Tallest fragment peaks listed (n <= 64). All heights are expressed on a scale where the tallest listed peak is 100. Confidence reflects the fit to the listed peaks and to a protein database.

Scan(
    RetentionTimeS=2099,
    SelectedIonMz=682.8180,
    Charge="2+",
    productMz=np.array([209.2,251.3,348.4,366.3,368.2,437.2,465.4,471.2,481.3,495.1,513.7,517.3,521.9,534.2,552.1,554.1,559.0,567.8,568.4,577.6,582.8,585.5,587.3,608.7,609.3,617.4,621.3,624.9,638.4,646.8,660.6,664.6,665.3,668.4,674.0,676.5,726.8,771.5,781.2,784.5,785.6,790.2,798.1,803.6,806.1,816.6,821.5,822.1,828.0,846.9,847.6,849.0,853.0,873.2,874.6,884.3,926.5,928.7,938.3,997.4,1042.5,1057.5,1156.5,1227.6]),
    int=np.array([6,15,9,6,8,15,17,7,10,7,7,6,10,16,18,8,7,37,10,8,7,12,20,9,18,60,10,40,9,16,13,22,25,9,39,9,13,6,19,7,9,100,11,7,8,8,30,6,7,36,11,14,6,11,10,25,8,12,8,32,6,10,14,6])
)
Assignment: HAVEGDC[Carbamidomethyl]DIHVL, probability 0.99
Chemical formula: C57H89N17O20S
Matched intensity: 28%
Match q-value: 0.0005
Specificity: one end was not made by the enzyme
Order not fixed by the main ion series: G5-D6, C7-D8
Identified fragments:
* 209.2 = b2
* 368.2 = y3
* 437.2 = b4
* 481.3 = y4
* 567.8 = b10^2+
* 609.3 = b6
* 617.4 = b11^2+
* 674.0 = prec-H2O^2+
* 884.3 = b8
* 997.4 = b9
* 1057.5 = y9
* 1156.5 = y10
* 1227.6 = y11

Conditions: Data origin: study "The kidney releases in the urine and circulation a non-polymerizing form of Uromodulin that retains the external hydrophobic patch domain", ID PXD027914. The sample is from Homo sapiens. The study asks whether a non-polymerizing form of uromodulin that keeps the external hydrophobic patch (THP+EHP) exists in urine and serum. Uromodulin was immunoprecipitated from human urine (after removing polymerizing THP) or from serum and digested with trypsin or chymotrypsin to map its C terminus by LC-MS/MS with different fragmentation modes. Experimental condition: method: Orbitrap Fusion Lumos, chymotrypsin digest, CID. The enzyme used for digestion was chymotrypsin. These are CID spectra. Low-resolution MS/MS; allow 0.5 m/z on fragment masses.